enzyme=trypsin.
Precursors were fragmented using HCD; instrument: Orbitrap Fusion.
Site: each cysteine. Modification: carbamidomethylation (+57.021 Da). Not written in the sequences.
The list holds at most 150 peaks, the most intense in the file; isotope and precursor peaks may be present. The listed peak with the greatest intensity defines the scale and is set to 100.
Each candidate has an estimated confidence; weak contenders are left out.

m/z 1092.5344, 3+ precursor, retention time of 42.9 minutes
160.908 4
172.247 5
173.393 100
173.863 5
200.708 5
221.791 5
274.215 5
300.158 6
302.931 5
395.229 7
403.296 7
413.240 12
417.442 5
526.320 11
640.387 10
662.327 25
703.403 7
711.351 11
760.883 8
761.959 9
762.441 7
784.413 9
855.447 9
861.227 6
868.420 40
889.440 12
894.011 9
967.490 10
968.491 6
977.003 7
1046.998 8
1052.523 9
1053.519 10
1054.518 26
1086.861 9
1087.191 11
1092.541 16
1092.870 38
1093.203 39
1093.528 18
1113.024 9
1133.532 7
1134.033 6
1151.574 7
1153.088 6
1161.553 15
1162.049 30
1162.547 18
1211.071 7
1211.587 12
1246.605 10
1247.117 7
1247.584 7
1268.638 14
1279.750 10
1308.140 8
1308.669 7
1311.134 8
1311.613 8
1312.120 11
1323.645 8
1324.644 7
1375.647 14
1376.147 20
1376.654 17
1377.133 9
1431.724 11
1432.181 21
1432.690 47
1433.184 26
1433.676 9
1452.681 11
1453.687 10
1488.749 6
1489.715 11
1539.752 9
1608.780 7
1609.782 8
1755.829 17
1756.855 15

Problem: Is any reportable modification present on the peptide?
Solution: Negative.

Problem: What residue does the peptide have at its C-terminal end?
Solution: That is arginine (R).

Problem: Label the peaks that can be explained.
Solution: y5 = 662.327, y7 +NL = 889.440, y8 +Y = 1052.523, y9 +V = 1151.574, y11 +GD = 1323.645, y12 +E = 1452.681, y14 +GV = 1608.780, y15 +F = 1755.829, y18^2 +THV = 1046.998, y21^2 +GGD = 1161.553, y22^2 +V = 1211.071, y23^2 +A = 1246.605, y24^2 +E = 1311.134, y25^2 +E = 1375.647, y26^2 +I = 1432.181, y27^2 +I = 1488.749, b3 +TPT = 300.158, b4 +I = 413.240, b5 +I = 526.320, b7 +EE = 784.413, b8 +A = 855.447, b14^2 = 711.351, b15^2 +V = 760.883, b19^2 = 977.003, b4-18 = 395.229, prec-17^3 = 1086.861, prec^3 = 1092.541, y8 iso1 = 1053.519, prec-17^3 iso1 = 1087.191, prec^3 iso1 = 1092.870, prec^3 iso2 = 1093.203, prec^3 iso3 = 1093.528, y21^2 iso1 = 1162.049, y21^2 iso2 = 1162.547, y23^2 iso1 = 1247.117, y11 iso1 = 1324.644, y25^2 iso1 = 1376.147, y25^2 iso2 = 1376.654, y26^2 iso1 = 1432.690, y26^2 iso2 = 1433.184, y26^2 iso3 = 1433.676, y12 iso1 = 1453.687, y14 iso1 = 1609.782

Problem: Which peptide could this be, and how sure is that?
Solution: TPTIIEEAVGGDTHVFGVEGDVYNLPFQDR [0.99]

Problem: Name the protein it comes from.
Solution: Demethylrebeccamycin-D-glucose O-methyltransferase (rebM, A0A0D8FR46), residues 68 to 97.

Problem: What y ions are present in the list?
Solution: y5, y7, y8, y9, y11, y12, y14, y15, y18, y21, y22, y23, y24, y25, y26 and y27.